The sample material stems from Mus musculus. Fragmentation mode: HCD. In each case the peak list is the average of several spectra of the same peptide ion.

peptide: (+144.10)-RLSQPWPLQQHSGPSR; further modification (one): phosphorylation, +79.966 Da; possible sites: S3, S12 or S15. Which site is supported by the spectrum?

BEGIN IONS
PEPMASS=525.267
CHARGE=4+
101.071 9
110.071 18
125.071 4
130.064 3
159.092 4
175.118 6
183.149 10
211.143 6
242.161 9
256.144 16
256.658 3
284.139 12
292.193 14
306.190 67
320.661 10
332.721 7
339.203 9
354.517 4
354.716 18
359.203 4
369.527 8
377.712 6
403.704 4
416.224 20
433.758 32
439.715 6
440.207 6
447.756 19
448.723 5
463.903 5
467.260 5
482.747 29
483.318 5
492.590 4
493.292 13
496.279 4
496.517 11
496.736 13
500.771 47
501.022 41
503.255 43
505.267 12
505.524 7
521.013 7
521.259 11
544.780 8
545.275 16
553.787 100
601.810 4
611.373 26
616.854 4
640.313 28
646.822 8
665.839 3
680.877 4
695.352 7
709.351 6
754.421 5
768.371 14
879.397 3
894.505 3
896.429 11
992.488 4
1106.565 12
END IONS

Putting the modification on S3 matches y5 at 503.255, y10^2 at 553.787 and y6 at 640.313; putting it on S12 does not. Putting the modification on S3 matches y5 at 503.255, y10^2 at 553.787 and y6 at 640.313; putting it on S15 does not. The modification lies on S3, hence (+144.10)-RLS(+79.97)QPWPLQQHSGPSR.

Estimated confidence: 0.99
Matched peaks: 101.071 [Imm-Q], 110.071 [Imm-H], 159.092 [Imm-W], 175.118 [y1], 183.149 [int PL-CO], 211.143 [int PL], 242.161 [b3-H3PO4^2], 256.144 [int PW-CO], 284.139 [int PW], 306.190 [b4-H3PO4^2], 320.661 [y6^2], 339.203 [int PLQ], 354.716 [b5-H3PO4^2], 359.203 [y3], 369.527 [y10^3], 403.704 [b5^2], 416.224 [y4], 439.715 [y8-H2O^2], 440.207 [y8-NH3^2], 447.756 [b6-H3PO4^2], 448.723 [y8^2], 463.903 [y12^3], 467.260 [int PLQQ], 483.318 [b3-H3PO4], 496.279 [b7-H3PO4^2], 500.771 [precursor-H3PO4^4], 501.022 [precursor-H3PO4^4 M+1], 503.255 [y5], 521.013 [precursor-NH3^4], 521.259 [precursor-NH3^4 M+1], 544.780 [y10-H2O^2], 545.275 [b7^2], 553.787 [y10^2], 601.810 [b8^2], 611.373 [b4-H3PO4], 616.854 [b9-H3PO4^2], 640.313 [y6], 646.822 [y11^2], 665.839 [b9^2], 680.877 [b10-H3PO4^2], 695.352 [y12^2], 709.351 [b4], 768.371 [y7], 879.397 [y8-NH3], 894.505 [b6-H3PO4], 896.429 [y8], 992.488 [b6], 1106.565 [y10]